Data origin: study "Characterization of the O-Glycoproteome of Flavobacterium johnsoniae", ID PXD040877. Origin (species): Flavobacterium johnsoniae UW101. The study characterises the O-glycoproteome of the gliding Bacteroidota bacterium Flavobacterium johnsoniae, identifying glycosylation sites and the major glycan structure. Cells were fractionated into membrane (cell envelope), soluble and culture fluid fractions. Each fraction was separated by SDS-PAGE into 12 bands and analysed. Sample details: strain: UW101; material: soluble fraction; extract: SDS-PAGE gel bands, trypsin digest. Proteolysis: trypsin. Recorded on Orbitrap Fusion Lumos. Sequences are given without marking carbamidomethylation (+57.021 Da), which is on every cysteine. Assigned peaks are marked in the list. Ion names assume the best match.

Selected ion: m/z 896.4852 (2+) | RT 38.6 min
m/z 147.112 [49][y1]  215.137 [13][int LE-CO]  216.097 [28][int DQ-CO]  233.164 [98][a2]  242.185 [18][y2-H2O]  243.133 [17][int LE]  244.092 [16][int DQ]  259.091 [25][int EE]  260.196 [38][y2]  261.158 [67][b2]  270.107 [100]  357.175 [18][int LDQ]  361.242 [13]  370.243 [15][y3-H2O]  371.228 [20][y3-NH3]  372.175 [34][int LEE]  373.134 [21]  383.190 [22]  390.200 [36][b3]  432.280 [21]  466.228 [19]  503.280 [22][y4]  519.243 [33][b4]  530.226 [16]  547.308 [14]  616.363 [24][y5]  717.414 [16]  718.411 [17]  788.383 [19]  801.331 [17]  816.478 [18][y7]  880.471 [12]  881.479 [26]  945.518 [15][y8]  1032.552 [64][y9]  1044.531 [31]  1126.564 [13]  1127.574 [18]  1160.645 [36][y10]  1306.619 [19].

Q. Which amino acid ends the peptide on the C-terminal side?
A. Lysine, symbol K.

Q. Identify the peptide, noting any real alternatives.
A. FLEELKSESILDQIK (prob. 0.99)

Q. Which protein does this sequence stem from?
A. L-serine dehydratase (Fjoh_4709, A5FAQ3), residues 32 to 46.